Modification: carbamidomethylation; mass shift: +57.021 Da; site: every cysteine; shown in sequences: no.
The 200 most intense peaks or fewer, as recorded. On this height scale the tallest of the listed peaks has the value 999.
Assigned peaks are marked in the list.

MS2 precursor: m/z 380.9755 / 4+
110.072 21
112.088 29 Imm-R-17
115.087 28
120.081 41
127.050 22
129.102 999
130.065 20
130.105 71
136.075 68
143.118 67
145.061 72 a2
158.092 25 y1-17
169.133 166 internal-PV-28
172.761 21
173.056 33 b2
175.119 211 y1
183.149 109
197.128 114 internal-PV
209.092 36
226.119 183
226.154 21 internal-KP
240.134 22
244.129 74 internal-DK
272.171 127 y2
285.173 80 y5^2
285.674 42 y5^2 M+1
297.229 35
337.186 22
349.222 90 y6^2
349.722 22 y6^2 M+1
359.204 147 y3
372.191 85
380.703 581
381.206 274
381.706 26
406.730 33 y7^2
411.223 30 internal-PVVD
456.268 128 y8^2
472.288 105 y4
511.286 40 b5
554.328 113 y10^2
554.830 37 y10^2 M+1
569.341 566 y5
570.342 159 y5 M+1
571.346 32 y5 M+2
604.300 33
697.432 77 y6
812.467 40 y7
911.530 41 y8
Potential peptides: {"DGLKPVVDKPISPR": "99%"}
Elemental formula: C68H117N19O20; Calculated monoisotopic mass: 1519.8722 Da; Error: +0.4 ppm; Intensity explained: 49%; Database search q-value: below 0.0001; Source protein: Two-component receiver domain protein (CCNA_02659, A0A0H3C9M1); Position in protein: 95-108; Taxon: Caulobacter vibrioides

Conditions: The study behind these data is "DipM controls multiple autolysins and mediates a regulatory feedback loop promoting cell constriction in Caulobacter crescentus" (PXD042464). Sample species: Caulobacter vibrioides. Recorded for this sample: strain: NA1000 derivative; material: cells; extract: anti-FLAG co-immunoprecipitation after formaldehyde crosslinking. Enzymatic digestion was performed using trypsin. Spectra from Q Exactive Plus, fragmentation method HCD.